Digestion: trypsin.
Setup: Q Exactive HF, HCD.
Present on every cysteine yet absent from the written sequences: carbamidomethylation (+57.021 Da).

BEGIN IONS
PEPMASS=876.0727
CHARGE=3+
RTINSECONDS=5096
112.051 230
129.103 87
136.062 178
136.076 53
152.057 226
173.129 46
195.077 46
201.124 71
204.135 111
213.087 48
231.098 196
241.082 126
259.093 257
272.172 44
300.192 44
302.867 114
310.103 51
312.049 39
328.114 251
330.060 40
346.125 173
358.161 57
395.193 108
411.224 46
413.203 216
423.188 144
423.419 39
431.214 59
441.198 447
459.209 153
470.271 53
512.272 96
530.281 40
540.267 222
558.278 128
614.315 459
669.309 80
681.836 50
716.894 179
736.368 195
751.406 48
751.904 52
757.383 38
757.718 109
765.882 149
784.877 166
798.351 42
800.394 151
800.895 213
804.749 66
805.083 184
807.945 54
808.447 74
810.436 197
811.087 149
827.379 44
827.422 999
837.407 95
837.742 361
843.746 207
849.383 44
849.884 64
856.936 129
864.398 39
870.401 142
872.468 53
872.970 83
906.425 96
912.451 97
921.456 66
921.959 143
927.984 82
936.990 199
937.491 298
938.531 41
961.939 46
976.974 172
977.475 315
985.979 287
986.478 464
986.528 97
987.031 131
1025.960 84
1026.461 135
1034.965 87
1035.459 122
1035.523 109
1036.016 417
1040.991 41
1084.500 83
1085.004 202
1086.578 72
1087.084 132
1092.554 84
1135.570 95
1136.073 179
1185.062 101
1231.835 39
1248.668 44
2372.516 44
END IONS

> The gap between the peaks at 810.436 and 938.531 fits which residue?
Peak-to-peak difference 128.095; matches lysine (K), residue mass 128.095.

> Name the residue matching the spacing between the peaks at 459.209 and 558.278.
The interval measures 99.069 and matches valine (V), residue mass 99.068.

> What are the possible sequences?
* EESLVEELS[+79.9663]PAS[+79.9663]EKKPVPPSEGK (prob. 0.99)

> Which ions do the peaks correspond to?
129.103 → y1-H2O+
204.135 → y2+
231.098 → a2+
241.082 → b2-H2O+
259.093 → b2+
300.192 → int(SLV)
328.114 → b3-H2O+
346.125 → b3+
358.161 → int(VEE)
431.214 → a4+
441.198 → b4-H2O+
459.209 → b4+
530.281 → a5+
540.267 → b5-H2O+
558.278 → b5+
614.315 → y6+
669.309 → b6-H2O+
681.836 → y12++
716.894 → y14-H3PO4++
765.882 → y14++
798.351 → b7-H2O+
800.394 → y15-H3PO4++
800.895 → y15-H3PO4++ 13C
810.436 → y8+
849.383 → y15++
849.884 → y15++ 13C
856.936 → y16-H3PO4++
870.401 → parent-NH3+++
921.456 → y17-H3PO4++
921.959 → y17-H3PO4++ 13C
938.531 → y9+
961.939 → y17-NH3++
985.979 → y18-H3PO4++
986.478 → y18-H3PO4++ 13C
1025.960 → y18-H2O++
1026.461 → y18-NH3++
1034.965 → y18++
1035.459 → y18++ 13C
1084.500 → y19++
1085.004 → y19++ 13C
1135.570 → y21-H3PO4++
1136.073 → y21-H3PO4++ 13C

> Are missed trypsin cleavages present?
Total missed: 1 (after K14).

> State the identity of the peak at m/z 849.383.
You are looking at y15++ at m/z 849.383, which corresponds to the last 15 residues (SPASEKKPVPPSEGK), charge 2+.

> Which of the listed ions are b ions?
b2, b3, b4 and b5.